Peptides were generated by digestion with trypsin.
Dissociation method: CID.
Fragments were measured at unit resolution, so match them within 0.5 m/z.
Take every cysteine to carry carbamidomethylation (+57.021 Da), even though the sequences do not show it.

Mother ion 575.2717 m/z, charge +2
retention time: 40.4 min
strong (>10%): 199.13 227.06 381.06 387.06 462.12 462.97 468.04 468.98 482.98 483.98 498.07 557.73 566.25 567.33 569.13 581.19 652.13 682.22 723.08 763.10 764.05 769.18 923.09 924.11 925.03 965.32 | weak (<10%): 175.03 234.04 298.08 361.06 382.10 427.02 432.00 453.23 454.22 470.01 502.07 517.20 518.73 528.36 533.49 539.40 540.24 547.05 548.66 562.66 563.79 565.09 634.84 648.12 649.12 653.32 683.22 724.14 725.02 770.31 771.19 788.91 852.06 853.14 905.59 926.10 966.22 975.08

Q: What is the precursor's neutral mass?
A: It comes to 1148.529 Da, via (m/z − 1.00728) × 2.

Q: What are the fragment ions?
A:
- 175.03: y_1 +R
- 361.06: y_2 +W
- 432.00: y_3 +A
- 547.05: y_4 +D
- 648.12: y_5 +T
- 763.10: y_6 +D
- 923.09: y_7 +C
- 462.12: y_7 2+
- 518.73: y_8 2+ +I
- 227.06: b_2 +LI
- 387.06: b_3 +C
- 502.07: b_4 +D
- 975.08: b_8
- 453.23: y_7-H2O 2+
- 199.13: a_2
- 566.25: precursor-H2O 2+
- 764.05: y_6 13C
- 924.11: y_7 13C

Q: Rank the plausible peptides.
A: {"LICDTDAWR": "99%"}

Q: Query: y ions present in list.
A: y1, y2, y3, y4, y5, y6, y7 and y8.